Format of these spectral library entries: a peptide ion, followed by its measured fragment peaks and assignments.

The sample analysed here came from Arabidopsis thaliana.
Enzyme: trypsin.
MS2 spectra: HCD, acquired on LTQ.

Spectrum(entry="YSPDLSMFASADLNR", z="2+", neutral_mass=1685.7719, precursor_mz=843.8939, msms={
    213.09: 999,
    893.45: (816, "y8"),
    1111.52: (771, "y10"),
    746.38: (706, "y7"),
    597.34: 511,
    326.17: (508, "int PDL"),
    675.34: (505, "y6"),
    1024.49: (467, "y9"),
    300.15: (418, "int ADL"),
    171.11: 408,
    136.08: (375, "immonium Y"),
    413.20: (325, "int SPDL"),
    402.25: (303, "y3"),
    223.11: (300, "a2"),
    369.21: 298,
    718.85: (294, "y13^2+"),
    229.15: 280,
    615.35: 273,
    1272.68: 257,
    506.22: 238,
    175.12: (223, "y1"),
    351.20: 214,
    251.10: (210, "b2"),
    300.12: (203, "int SPD"),
    120.08: (195, "immonium F"),
    395.19: 193,
    201.09: 191,
    302.15: 190,
    1224.60: (187, "y11"),
    1436.68: (169, "y13"),
    588.30: 159,
    185.09: 150,
    517.27: (147, "y4"),
    587.36: 146,
    159.09: 143,
    270.11: 142,
    143.12: 141,
    1274.67: 136,
    385.20: 133,
    129.10: 128,
    314.17: 127,
    268.17: 127,
    272.17: 125,
    341.15: 123,
    1339.64: 123,
    340.19: 123,
    312.19: 121,
    147.11: 121,
    468.24: 118,
    183.15: 114,
    228.13: 114,
    243.13: 112,
    211.14: 108,
    200.14: 108,
    201.12: 108,
    298.17: 108,
    1183.56: 106,
    330.20: 105,
    104.05: (103, "immonium M"),
    215.14: 102,
    244.13: 101,
    230.11: (101, "int ASA"),
    415.24: 97,
    685.34: 97
})
Conf.: 99%

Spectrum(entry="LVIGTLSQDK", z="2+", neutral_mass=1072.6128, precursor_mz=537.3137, msms={
    185.16: (999, "a2"),
    213.16: (514, "b2"),
    861.46: (486, "y8"),
    120.08: 462,
    234.14: 432,
    748.38: (417, "y7"),
    381.21: 243,
    147.11: (225, "y1"),
    303.17: 198,
    129.10: (176, "y1-H2O"),
    477.23: (167, "y4"),
    216.13: 114,
    691.36: (102, "y6"),
    875.49: 94,
    171.15: 84,
    590.31: (81, "y5"),
    390.20: (76, "y3"),
    130.09: (71, "y1-NH3"),
    422.23: (62, "y8-H2O^2+"),
    730.37: (60, "y7-H2O"),
    493.24: 59,
    171.11: (57, "int IG"),
    719.41: 56,
    843.45: (55, "y8-H2O"),
    518.30: 48,
    363.20: 47,
    256.16: 47,
    606.32: 41,
    262.14: (41, "y2"),
    960.54: (41, "y9"),
    254.15: (39, "int IGT-H2O"),
    199.14: 36,
    272.16: (34, "int IGT"),
    337.18: (34, "y6-H2O^2+"),
    207.11: 32,
    235.11: 28,
    128.11: 26,
    372.19: (26, "y3-H2O"),
    270.18: (24, "int VIG"),
    199.11: 23,
    491.29: 23,
    143.12: (23, "int IG-CO"),
    331.12: (22, "int SQD"),
    120.07: 22,
    220.86: 21,
    431.24: (21, "y8^2+"),
    373.17: (21, "y3-NH3"),
    136.08: 21,
    365.69: (20, "y7-H2O^2+"),
    220.89: 20,
    244.13: (19, "y2-H2O"),
    716.36: 19,
    565.30: 19,
    183.15: 18,
    133.06: 18,
    221.03: 17,
    362.21: 17,
    296.11: 16,
    175.12: 16,
    216.10: (16, "int SQ"),
    327.24: 15,
    201.12: (15, "int LS"),
    228.13: 15,
    715.36: 15
})
Conf.: 99%